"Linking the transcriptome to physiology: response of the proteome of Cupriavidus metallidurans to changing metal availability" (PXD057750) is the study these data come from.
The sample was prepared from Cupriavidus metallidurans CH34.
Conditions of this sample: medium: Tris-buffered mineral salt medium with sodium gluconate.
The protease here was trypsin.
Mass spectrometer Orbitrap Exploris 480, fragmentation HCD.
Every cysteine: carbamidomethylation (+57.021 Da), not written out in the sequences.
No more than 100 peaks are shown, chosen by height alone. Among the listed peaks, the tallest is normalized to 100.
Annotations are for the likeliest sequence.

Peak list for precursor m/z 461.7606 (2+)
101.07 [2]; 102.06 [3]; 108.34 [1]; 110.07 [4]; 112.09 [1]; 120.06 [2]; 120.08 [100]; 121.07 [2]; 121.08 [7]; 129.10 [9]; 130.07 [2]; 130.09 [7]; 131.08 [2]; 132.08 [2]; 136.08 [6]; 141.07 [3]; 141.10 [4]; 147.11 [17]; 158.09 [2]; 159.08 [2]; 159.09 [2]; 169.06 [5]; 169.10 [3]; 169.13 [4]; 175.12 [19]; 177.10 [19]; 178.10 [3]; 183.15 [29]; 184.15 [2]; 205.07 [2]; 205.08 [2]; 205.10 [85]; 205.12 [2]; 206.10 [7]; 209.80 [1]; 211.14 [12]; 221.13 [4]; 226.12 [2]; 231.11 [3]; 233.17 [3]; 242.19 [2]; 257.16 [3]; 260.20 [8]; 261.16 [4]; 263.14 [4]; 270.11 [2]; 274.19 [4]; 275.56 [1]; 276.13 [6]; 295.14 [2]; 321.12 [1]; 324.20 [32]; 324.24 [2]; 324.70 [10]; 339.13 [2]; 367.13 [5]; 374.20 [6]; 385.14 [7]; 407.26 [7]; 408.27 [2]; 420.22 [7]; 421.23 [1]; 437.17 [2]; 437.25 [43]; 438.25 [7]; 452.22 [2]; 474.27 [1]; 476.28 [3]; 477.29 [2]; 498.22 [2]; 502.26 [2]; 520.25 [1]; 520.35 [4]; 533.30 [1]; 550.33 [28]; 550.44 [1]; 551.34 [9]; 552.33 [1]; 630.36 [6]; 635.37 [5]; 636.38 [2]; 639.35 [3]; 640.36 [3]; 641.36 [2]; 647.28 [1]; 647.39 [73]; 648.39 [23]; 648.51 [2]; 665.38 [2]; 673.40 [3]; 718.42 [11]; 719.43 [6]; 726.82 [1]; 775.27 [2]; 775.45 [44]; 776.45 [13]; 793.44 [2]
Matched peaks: immonium R-NH3 (112.09), immonium F (120.08), immonium F isotope (121.08), immonium Y (136.08), int AP-CO (141.10), y(1)-NH3 (158.09), int AP (169.10), y(1) (175.12), a(2) (177.10), a(2) isotope (178.10), int PI-CO (183.15), int PI-CO isotope (184.15), b(2) (205.10), b(2) isotope (206.10), int PI (211.14), int GAP (226.12), y(2)-NH3 (257.16), int YV (263.14), y(2) (274.19), b(3) (276.13), y(5)++ (324.20), y(5)++ isotope (324.70), int PIY (374.20), y(3)-NH3 (420.22), y(3)-NH3 isotope (421.23), y(3) (437.25), y(3) isotope (438.25), y(4)-NH3 (533.30), y(4) (550.33), y(4) isotope (551.34), y(5)-NH3 (630.36), y(5) (647.39), y(5) isotope (648.39), y(6) (718.42), y(6) isotope (719.43), y(7) (775.45), y(7) isotope (776.45)
Best candidate: FGAPIYVR (0.99)
Formula: C45H67N11O10
Theoretical neutral mass: 921.5072 Da
Precursor mass error: -0.6 ppm
Matched intensity: 78%
Bonds covered: 7 of 7
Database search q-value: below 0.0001
Protein: 4-hydroxy-3-methylbut-2-enyl diphosphate reductase (ispH, Q1LJD5)
Location: 47-54
Protein's organism: Cupriavidus metallidurans
Measured neutral mass: 921.507 Da
Residues the ladder does not order: none